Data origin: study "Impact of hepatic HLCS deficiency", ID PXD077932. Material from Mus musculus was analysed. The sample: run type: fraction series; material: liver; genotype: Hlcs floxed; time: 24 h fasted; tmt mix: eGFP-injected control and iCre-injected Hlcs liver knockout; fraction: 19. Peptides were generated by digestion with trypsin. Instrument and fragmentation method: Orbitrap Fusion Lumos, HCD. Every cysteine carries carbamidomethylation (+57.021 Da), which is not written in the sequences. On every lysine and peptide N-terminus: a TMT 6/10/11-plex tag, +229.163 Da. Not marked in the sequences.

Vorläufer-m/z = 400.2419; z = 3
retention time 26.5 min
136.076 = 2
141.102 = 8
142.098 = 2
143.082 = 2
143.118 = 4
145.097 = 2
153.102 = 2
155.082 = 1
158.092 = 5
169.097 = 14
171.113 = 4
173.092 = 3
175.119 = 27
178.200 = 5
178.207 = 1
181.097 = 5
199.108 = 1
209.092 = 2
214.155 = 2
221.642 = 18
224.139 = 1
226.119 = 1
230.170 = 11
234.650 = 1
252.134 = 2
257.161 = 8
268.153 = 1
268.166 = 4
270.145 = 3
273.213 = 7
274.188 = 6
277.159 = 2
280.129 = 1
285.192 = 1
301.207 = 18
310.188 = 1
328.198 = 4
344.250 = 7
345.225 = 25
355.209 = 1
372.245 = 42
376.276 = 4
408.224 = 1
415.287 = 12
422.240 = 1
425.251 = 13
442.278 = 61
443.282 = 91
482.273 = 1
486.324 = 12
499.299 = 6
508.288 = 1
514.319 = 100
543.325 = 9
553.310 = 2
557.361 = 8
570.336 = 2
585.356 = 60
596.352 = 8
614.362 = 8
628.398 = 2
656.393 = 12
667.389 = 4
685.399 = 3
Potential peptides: {"AAAAAATPAVR": "firm, 99%"}
Mods: only the fixed ones; Formula: C49[13C]4H92N15[15N]O15; Mass error: +0.5 ppm; Matched intensity: 93%; Protein match: Polyadenylate-binding protein 1 (Pabpc1, P29341); Residues: 496-506; Species: Mus musculus; Precursor neutral mass: 1197.704 Da; Specificity: one end was not made by the enzyme; Residues whose order the peaks leave open: none
Peak annotations:
y1	175.119
y2	274.188
y3	345.225
y4	442.278
y4++	221.642
y5	543.325
y6	614.362
y7	685.399
b1	301.207
b2	372.245
b3	443.282
b4	514.319
b5	585.356
b6	656.393
y1-NH3	158.092
y2-NH3	257.161
y3-NH3	328.198
y4-NH3	425.251
y6-H2O	596.352
y7-H2O	667.389
a1	273.213
a2	344.250
a3	415.287
a4	486.324
a5	557.361
a6	628.398
int PA-CO	141.102
int AA	143.082
int AV-CO	143.118
int AT-CO	145.097
int AT-H2O	155.082
int PA	169.097
int AV	171.113
int AT	173.092
int TP-H2O	181.097
int TP	199.108
int ATP-H2O	252.134
int PAV	268.166
int ATP	270.145
whole tag	230.170